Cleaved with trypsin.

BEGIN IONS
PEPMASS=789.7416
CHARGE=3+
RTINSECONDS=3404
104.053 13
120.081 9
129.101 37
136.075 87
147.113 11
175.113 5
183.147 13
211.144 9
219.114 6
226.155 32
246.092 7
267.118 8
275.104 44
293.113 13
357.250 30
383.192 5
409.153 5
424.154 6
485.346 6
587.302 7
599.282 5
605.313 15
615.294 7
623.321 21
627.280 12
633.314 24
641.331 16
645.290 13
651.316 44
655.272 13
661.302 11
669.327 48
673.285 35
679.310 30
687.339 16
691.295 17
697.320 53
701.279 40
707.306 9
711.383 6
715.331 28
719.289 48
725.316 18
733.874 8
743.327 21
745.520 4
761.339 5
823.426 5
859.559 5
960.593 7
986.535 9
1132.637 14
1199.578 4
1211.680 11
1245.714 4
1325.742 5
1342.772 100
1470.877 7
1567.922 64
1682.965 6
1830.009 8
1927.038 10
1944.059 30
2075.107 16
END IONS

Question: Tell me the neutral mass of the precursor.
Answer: 2366.203 Da. Working: subtract the proton mass 1.00728 from the m/z, then multiply by 3.

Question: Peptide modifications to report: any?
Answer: Yes, namely acetylation on the N-terminus.

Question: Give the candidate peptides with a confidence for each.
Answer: [Acetyl]-SYMNFDPKPLGDTNIFKPIK
Conf.: near certain

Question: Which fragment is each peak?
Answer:
- immonium M, 104.053
- immonium F, 120.081
- y1-18, 129.101
- immonium Y, 136.075
- y1, 147.113
- int PL, 211.144
- int PK, 226.155
- int MN, 246.092
- b2-18, 275.104
- b2, 293.113
- y3, 357.250
- int PLGD, 383.192
- int YMN, 409.153
- b3, 424.154
- y4, 485.346
- y8, 960.593
- y10, 1132.637
- y11, 1245.714
- y12-17, 1325.742
- y12, 1342.772
- y13, 1470.877
- y14, 1567.922
- y15, 1682.965
- y16, 1830.009
- y17-17, 1927.038
- y17, 1944.059
- y18, 2075.107

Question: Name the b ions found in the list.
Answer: b2 and b3.